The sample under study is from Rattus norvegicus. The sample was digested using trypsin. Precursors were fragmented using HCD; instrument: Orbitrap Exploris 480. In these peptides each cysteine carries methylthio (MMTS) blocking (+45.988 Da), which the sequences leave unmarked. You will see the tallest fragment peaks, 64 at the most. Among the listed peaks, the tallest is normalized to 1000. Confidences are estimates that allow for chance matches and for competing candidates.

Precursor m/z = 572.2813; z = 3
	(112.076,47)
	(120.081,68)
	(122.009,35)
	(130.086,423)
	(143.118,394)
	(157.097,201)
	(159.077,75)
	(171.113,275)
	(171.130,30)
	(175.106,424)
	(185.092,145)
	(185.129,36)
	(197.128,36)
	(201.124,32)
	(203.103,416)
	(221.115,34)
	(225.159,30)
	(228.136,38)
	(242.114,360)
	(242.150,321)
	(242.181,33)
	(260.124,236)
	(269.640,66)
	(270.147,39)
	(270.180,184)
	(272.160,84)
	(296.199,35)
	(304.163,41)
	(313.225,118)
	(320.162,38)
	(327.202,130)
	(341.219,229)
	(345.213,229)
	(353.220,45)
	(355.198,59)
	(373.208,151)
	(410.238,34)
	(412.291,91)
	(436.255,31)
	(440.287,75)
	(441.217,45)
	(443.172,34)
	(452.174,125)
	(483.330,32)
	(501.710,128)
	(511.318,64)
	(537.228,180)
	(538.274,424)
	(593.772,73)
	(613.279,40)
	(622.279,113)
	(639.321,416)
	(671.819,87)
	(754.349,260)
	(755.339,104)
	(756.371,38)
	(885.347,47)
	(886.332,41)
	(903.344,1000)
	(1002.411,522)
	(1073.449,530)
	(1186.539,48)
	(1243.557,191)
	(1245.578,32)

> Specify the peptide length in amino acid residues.
16 residues in total.

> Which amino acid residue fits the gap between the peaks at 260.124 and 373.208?
The peaks are 113.084 apart, matching leucine or isoleucine (L/I) with residue mass 113.084.

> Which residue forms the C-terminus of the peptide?
The residue is arginine (R).

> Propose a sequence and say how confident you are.
TTGLVGLAVCDTPHER (confident)

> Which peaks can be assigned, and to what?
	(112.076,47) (?)
	(120.081,68) (?)
	(122.009,35) (?)
	(130.086,423) (?)
	(143.118,394) (int(GL-CO))
	(157.097,201) (int(VG))
	(159.077,75) (int(TG))
	(171.113,275) (int(GL))
	(171.130,30) (?)
	(175.106,424) (a2+)
	(185.092,145) (b2-H2O+)
	(185.129,36) (int(LA))
	(197.128,36) (?)
	(201.124,32) (?)
	(203.103,416) (b2+)
	(221.115,34) (y3++)
	(225.159,30) (?)
	(228.136,38) (?)
	(242.114,360) (b3-H2O+)
	(242.150,321) (int(GLA))
	(242.181,33) (?)
	(260.124,236) (b3+)
	(269.640,66) (y4++)
	(270.147,39) (?)
	(270.180,184) (int(GLV))
	(272.160,84) (int(TGL))
	(296.199,35) (?)
	(304.163,41) (y2+)
	(313.225,118) (?)
	(320.162,38) (y5++)
	(327.202,130) (int(GLVG))
	(341.219,229) (int(VGLA))
	(345.213,229) (a4+)
	(353.220,45) (?)
	(355.198,59) (b4-H2O+)
	(373.208,151) (b4+)
	(410.238,34) (?)
	(412.291,91) (?)
	(436.255,31) (?)
	(440.287,75) (?)
	(441.217,45) (y3+)
	(443.172,34) (y7-H2O++)
	(452.174,125) (y7++)
	(483.330,32) (?)
	(501.710,128) (y8++)
	(511.318,64) (?)
	(537.228,180) (y9++)
	(538.274,424) (y4+)
	(593.772,73) (y10++)
	(613.279,40) (y11-H2O++)
	(622.279,113) (y11++)
	(639.321,416) (y5+)
	(671.819,87) (y12++)
	(754.349,260) (y6+)
	(755.339,104) (?)
	(756.371,38) (?)
	(885.347,47) (?)
	(886.332,41) (?)
	(903.344,1000) (y7+)
	(1002.411,522) (y8+)
	(1073.449,530) (y9+)
	(1186.539,48) (y10+)
	(1243.557,191) (y11+)
	(1245.578,32) (?)

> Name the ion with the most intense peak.
m/z 903.344 represents y7+, namely the last 7 residues (CDTPHER), charge 1+.

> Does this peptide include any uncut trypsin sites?
Zero.

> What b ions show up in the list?
b2, b3 and b4.

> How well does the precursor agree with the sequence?
The m/z calculates to 572.2799, so the error is +2.5 ppm.